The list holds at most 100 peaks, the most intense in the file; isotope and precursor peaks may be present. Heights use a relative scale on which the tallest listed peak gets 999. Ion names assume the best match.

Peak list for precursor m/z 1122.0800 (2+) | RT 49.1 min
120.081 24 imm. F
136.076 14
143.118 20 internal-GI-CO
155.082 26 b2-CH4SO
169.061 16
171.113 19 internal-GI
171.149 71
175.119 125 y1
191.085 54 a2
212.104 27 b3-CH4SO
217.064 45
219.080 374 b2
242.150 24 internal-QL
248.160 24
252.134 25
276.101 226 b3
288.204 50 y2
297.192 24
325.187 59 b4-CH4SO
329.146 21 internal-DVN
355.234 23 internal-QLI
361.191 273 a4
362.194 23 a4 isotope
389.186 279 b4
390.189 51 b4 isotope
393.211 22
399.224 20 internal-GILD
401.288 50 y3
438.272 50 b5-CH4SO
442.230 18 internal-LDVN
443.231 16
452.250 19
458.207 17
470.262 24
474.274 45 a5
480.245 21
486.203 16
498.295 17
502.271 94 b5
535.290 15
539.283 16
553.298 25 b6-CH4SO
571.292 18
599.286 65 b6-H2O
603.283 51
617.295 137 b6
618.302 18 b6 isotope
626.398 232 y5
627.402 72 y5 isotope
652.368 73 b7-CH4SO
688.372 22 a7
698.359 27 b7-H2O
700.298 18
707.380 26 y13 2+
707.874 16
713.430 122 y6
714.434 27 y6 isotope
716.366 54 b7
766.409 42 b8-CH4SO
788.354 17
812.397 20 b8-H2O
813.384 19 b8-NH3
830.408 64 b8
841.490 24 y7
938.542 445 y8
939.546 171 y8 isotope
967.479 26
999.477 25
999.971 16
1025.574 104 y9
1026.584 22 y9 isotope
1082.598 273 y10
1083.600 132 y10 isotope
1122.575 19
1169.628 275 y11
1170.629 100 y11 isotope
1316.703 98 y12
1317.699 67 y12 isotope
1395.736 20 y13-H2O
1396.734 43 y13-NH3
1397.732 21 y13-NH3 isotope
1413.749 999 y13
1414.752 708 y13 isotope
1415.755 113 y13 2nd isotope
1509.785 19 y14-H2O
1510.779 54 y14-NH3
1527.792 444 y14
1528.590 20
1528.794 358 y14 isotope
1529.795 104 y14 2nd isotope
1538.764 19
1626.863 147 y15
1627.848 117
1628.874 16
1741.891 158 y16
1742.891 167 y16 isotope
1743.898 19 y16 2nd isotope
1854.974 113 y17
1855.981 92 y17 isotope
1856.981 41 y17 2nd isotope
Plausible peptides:
* M[Oxidation]AGILDVNPFSGSPQSPQLIR	0.99
PTMs: oxidation on M1; Explained intensity: 91%; Bonds covered: 18 of 20; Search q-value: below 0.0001; Species: Mus musculus; Observed mass: 2242.145 Da

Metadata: Organism(s): Mus musculus. Experimental condition: strain: NIH3T3; material: cell lysate; extract: biotinylated 20(S)-hydroxycholesterol probe pulldown. The digest was prepared with trypsin. Spectra were acquired by HCD fragmentation.